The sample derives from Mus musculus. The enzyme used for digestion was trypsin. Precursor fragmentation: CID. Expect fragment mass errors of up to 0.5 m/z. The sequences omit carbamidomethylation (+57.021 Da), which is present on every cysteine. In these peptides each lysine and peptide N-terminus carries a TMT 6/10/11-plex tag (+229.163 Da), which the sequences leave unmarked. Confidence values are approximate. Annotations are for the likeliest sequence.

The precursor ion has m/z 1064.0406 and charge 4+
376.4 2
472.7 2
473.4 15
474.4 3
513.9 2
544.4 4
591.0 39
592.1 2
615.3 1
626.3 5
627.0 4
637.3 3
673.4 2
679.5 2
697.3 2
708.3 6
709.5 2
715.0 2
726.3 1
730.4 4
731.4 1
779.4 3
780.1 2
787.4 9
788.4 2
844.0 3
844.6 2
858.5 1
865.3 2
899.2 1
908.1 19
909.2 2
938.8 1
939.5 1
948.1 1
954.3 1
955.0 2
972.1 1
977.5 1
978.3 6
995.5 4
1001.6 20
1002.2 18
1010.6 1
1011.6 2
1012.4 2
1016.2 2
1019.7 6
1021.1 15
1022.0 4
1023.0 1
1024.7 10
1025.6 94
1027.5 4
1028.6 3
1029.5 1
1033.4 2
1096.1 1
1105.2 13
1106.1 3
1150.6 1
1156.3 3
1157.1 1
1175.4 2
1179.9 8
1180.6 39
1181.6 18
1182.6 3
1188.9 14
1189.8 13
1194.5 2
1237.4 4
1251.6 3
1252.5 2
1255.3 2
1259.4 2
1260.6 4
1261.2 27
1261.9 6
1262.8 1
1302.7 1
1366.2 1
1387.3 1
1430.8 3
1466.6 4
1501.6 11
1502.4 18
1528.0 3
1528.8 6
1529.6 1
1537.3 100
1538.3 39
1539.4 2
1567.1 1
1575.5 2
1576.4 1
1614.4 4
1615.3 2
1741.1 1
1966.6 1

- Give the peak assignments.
  b26++ (1537.3); y11 (1180.6); y11++ (591.0); b13++ (908.1); y11 isotope (1181.6); y2 (473.4); b15++ (1021.1); b19++ (1188.9); b17++ (1105.2); b25++ (1501.6); y6 (787.4); b19-H2O++ (1179.9); y12++ (626.3); y3 (544.4); b28++ (1614.4); b5-H2O (995.5); y5 (730.4); b12++ (844.0); y2 isotope (474.4); y12 (1251.6); b11++ (779.4); b23++ (1430.8); y6 isotope (788.4); y14++ (697.3); y12 isotope (1252.5); y5 isotope (731.4)

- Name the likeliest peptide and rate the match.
  AEPEKSEGAAEEQPEPAPAPEQEAAAPGPAAGGEAPK
Chance of being right: 0.99

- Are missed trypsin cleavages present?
  The sequence shows 1: after K5.

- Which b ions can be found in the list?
  b11, b12, b13, b15, b17, b19, b23, b25, b26 and b28.